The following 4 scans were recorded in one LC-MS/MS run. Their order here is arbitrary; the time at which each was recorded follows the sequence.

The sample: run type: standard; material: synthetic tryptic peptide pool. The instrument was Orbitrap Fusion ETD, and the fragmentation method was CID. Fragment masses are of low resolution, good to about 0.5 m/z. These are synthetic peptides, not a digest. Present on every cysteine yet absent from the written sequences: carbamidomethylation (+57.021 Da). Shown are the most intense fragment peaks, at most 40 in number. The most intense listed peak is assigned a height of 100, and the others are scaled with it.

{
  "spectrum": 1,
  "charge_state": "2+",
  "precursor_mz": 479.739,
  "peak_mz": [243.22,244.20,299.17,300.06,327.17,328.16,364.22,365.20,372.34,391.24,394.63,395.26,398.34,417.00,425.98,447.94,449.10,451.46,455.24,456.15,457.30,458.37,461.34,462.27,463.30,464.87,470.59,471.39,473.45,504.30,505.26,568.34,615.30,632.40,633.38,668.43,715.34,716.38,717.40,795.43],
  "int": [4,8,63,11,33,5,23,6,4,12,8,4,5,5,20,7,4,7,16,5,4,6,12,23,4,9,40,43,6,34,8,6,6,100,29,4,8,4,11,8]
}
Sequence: YYQIM[Oxidation]PK [0.99]
What each peak is:
244.20	y2
299.17	a2
327.17	b2
391.24	y3
398.34	y6++
455.24	b3
456.15	b3 isotope
470.59	parent-H2O++
504.30	y4
505.26	y4 isotope
568.34	b4
615.30	y5-NH3
632.40	y5
633.38	y5 isotope
715.34	b5
716.38	b5 isotope
Eluted at 22.6 min

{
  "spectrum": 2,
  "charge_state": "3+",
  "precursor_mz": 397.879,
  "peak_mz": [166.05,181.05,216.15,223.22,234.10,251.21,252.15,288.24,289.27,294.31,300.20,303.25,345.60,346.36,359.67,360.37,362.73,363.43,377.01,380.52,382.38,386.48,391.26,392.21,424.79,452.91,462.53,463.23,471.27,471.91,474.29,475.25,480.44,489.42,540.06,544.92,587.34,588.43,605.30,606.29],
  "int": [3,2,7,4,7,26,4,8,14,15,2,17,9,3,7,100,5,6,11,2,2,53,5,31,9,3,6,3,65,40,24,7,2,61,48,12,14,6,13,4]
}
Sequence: LHCGHLWLR [0.99]
What each peak is:
223.22	a2
251.21	b2
288.24	y2
294.31	y4++ or b5-H2O++
303.25	b5++
359.67	b6++
362.73	y5++
391.26	y6++
392.21	parent-H2O+++
452.91	b7++
471.27	y7++
474.29	y3
475.25	y3 isotope
540.06	y8++
587.34	y4
588.43	y4 isotope
605.30	b5
606.29	b5 isotope
Eluted at 25.8 min

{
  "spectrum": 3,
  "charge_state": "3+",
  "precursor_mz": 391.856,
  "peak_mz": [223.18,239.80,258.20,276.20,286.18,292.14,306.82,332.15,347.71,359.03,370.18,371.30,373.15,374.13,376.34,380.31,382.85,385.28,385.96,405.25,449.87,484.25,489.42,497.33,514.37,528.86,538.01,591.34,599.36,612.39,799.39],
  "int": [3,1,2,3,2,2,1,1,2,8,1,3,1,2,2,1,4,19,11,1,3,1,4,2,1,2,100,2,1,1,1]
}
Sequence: VPRDDWEEK [0.99]
What each peak is:
258.20	y2-H2O
276.20	y2
359.03	y8+++
385.28	b6++
449.87	b7++
489.42	y7++
538.01	y8++
Eluted at 17.7 min

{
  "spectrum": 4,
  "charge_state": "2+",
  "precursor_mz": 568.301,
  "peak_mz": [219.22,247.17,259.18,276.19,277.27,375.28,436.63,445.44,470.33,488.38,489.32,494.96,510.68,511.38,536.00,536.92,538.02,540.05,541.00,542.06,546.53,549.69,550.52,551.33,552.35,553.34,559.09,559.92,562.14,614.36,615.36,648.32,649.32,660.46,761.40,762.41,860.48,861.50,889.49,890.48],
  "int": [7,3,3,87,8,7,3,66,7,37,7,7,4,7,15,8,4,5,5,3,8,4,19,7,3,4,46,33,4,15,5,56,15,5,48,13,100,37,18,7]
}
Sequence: FVKLCPDTR [0.99]
What each peak is:
219.22	a2
247.17	b2
259.18	y2-NH3
276.19	y2
375.28	b3
445.44	y7++
488.38	b4 or y4
494.96	y8++
559.09	parent-H2O++
648.32	y5
649.32	y5 isotope
761.40	y6
762.41	y6 isotope
860.48	b7
861.50	b7 isotope
889.49	y7
890.48	y7 isotope
Eluted at 23.9 min